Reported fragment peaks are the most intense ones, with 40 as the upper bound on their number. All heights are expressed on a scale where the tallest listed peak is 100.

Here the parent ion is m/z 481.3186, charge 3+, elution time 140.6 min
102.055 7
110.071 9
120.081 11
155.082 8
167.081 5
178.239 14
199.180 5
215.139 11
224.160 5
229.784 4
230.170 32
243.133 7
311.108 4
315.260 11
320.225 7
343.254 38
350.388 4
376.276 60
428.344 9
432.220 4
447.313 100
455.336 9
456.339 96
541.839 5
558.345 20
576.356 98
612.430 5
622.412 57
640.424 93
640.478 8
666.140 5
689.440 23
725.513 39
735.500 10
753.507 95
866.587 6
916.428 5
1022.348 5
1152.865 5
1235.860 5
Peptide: (+229.16)-LIPSLLEAK(+229.16) (prob. 99%)
Molecular formula: C62[13C]8H122N12[15N]2O17
Calculated monoisotopic mass: 1440.9321 Da
Precursor mass error: +1.3 ppm
Explained intensity: 88%
Cleavages seen: 7 of 8
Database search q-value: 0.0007
Protein's organism: Felis catus
Peaks accounted for:
m/z 102.055: immonium E
m/z 215.139: internal LE-28
m/z 224.160: y2^2+
m/z 230.170: tag ion
m/z 243.133: internal LE
m/z 315.260: a1
m/z 343.254: b1
m/z 376.276: y1
m/z 428.344: a2
m/z 447.313: y2
m/z 456.339: b2
m/z 541.839: y8-17^2+
m/z 558.345: y3-18
m/z 576.356: y3
m/z 612.430: a4
m/z 622.412: b4-18
m/z 640.424: b4
m/z 689.440: y4
m/z 725.513: a5
m/z 735.500: b5-18
m/z 753.507: b5
m/z 866.587: b6

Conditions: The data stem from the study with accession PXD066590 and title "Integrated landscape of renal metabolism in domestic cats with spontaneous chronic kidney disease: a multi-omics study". The sample material stems from Felis catus. Sample details: material: kidney medulla. Proteins were proteolysed with trypsin. For these measurements the instrument was Orbitrap Fusion Lumos.